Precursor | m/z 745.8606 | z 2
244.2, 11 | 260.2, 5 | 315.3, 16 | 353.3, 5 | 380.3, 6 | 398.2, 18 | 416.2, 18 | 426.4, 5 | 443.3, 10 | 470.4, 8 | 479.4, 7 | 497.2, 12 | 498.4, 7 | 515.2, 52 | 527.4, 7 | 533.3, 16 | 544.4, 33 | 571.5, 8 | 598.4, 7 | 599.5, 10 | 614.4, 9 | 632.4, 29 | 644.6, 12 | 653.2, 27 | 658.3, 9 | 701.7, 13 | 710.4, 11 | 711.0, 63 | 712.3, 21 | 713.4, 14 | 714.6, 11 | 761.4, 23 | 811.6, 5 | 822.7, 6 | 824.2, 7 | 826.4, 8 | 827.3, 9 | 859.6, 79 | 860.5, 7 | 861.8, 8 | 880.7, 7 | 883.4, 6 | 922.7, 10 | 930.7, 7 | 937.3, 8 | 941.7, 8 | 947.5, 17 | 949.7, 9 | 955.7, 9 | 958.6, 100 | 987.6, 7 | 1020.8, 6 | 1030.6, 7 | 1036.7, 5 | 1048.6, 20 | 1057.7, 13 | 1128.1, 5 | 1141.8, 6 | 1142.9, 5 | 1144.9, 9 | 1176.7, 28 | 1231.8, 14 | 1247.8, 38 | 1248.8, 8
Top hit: [+57.0215]-DSSSVVEWTQAPK (low, 60%) / D[+57.0215]SSSVVEWTQAPK (very low, 10%)
Positional isomers that this scan does not fully resolve.
Precursor neutral mass: 1489.707 Da
Peaks accounted for for the leading candidate: 244.2 is y2, 260.2 is b2, 315.3 is y3, 416.2 is b4-H2O, 426.4 is y4-NH3, 443.3 is y4, 515.2 is b5-H2O, 527.4 is y5-NH3, 533.3 is b5, 544.4 is y5, 614.4 is b6-H2O, 632.4 is b6, 761.4 is b7, 859.6 is y7, 860.5 is y7 iso1, 941.7 is y8-NH3, 947.5 is b8, 958.6 is y8, 1030.6 is b9-H2O, 1048.6 is b9, 1057.7 is y9, 1176.7 is b10, 1231.8 is y11, 1247.8 is b11, 1248.8 is b11 iso1

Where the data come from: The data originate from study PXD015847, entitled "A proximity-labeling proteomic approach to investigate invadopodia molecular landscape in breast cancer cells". Taxon: Homo sapiens. Recorded for this sample: strain: MDA-MB-231; material: cells; extract: avidin pulldown of biotinylated proteins. The proteins were cleaved with trypsin. Analysis was carried out on LTQ Orbitrap Velos. Fragments were measured at unit resolution, so match them within 0.5 m/z.